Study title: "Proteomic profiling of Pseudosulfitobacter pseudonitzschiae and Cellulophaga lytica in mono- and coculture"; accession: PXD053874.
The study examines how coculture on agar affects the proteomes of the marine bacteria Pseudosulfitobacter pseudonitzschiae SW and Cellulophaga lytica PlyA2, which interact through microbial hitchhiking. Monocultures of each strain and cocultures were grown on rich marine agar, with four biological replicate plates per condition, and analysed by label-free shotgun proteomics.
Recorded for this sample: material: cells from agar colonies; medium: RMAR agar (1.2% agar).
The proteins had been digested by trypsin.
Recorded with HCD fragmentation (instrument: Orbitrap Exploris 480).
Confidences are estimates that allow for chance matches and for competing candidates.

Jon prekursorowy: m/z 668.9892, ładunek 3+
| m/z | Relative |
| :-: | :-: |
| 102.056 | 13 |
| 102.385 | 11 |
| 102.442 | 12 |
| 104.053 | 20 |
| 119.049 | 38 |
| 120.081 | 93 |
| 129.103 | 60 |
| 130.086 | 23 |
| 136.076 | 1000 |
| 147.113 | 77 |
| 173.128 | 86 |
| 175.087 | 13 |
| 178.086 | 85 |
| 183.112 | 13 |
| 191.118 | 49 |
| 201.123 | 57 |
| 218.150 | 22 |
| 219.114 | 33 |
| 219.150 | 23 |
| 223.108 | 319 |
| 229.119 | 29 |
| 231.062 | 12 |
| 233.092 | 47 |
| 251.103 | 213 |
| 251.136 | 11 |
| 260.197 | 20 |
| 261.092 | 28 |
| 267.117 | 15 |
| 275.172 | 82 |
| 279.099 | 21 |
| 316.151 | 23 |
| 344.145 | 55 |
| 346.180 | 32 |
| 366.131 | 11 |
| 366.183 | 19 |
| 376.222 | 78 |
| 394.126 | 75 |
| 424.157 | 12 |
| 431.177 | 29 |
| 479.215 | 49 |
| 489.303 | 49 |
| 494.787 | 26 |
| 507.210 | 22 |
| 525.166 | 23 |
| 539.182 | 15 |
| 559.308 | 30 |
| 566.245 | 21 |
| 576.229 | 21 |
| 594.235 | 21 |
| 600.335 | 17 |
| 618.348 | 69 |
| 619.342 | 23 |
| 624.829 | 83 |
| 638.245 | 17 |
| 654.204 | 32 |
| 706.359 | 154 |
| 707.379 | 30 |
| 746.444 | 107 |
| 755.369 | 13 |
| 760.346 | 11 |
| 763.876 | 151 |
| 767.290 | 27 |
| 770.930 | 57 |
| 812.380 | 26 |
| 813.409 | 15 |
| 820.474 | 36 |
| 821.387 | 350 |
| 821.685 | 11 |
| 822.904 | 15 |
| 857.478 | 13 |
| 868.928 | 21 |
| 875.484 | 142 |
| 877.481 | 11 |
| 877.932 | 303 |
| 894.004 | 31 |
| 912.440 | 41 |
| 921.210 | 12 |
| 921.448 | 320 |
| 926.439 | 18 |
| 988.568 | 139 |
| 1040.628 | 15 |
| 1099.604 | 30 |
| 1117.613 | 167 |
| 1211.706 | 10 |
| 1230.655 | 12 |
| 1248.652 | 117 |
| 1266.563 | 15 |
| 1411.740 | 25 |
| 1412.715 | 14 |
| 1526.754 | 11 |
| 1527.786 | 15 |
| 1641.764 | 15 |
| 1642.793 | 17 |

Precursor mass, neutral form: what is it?
M = (m/z − 1.00728) × 3 = 2003.946 Da.

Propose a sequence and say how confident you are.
{"YSLDDYMELEKELTGAK": 0.99}

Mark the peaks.
102.056  imm. E
104.053  imm. M
129.103  y1-H2O
130.086  y1-NH3
136.076  imm. Y
147.113  y1
201.123  y2-NH3
218.150  y2
223.108  a2
229.119  LD internal
231.062  DD internal
233.092  b2-H2O
251.103  b2
261.092  ME internal
275.172  y3
279.099  DY internal
316.151  SLD internal
344.145  LDD internal
346.180  b3-H2O
376.222  y4
394.126  DDY internal
424.157  YME internal
431.177  SLDD internal
479.215  b4
489.303  y5
494.787  y9 2+
507.210  LDDY internal
525.166  DDYM internal
539.182  DYME internal
559.308  y10 2+
566.245  a5
576.229  b5-H2O
594.235  b5
600.335  y6-H2O
618.348  y6
624.829  y11 2+
706.359  y12 2+
746.444  y7
755.369  y13-NH3 2+
763.876  y13 2+
812.380  y14-H2O 2+
821.387  y14 2+
857.478  y8-H2O
868.928  y15-H2O 2+
875.484  y8
877.932  y15 2+
912.440  y16-H2O 2+
921.448  y16 2+
988.568  y9
1099.604  y10-H2O
1117.613  y10
1248.652  y11
1526.754  y13
1641.764  y14

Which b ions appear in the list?
b2, b4 and b5.

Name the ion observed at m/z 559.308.
The peak at m/z 559.308 is the ion y10 2+, which here means the last 10 residues (ELEKELTGAK), charge 2+.

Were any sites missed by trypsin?
1 skipped, after K11.